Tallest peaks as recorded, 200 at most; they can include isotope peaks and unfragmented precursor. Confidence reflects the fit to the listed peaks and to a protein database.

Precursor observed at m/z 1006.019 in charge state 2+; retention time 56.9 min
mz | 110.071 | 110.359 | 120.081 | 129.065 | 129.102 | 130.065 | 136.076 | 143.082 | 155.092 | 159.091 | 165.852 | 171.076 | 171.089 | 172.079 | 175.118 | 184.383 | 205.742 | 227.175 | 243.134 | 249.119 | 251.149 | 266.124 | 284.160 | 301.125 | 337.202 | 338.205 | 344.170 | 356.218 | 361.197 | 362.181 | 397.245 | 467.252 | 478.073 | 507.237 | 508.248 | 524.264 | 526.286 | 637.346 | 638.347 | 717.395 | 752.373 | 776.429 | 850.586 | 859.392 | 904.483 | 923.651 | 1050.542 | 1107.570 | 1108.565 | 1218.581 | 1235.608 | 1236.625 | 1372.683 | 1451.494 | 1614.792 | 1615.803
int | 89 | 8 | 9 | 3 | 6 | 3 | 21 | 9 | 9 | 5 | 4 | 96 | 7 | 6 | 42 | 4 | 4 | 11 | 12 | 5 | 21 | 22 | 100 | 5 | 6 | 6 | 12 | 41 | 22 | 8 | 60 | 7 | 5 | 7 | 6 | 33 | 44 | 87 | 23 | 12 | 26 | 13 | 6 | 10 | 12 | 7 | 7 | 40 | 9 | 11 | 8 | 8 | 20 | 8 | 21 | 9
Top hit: [Acetyl]-QLLELHQGQGLDIYWR
Estimated confidence: secure, 99%
PTMs: acetylation on the N-terminus; Molecular formula: C92H139N25O26; Theoretical neutral mass: 2010.0323 Da; Intensity explained: 87%; Bonds covered: 13 of 15
Labelled peaks:
- 175.118: y_1
- 361.197: y_2
- 524.264: y_3
- 637.346: y_4
- 752.373: y_5
- 1050.542: y_8
- 1107.570: y_9
- 1235.608: y_10
- 1372.683: y_11
- 1614.792: y_13
- 171.076: b_1
- 284.160: b_2
- 397.245: b_3
- 526.286: b_4
- 776.429: b_6
- 904.483: b_7
- 344.170: y_2-NH3
- 507.237: y_3-NH3
- 1218.581: y_10-NH3
- 143.082: a_1
- 227.175: int. LL
- 243.134: int. LE
- 251.149: int. LH
- 266.124: int. HQ
- 338.205: int. LLE-H2O
- 356.218: int. LLE
- 508.248: int. ELHQ
- 110.071: imm H
- 136.076: imm Y
- 159.091: imm W
- 172.079: b_1 isotope
- 638.347: y_4 isotope
- 1108.565: y_9 isotope
- 1615.803: y_13 isotope

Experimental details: The biological material was derived from Homo sapiens. The proteins were cleaved with trypsin. MS/MS fragmentation: HCD.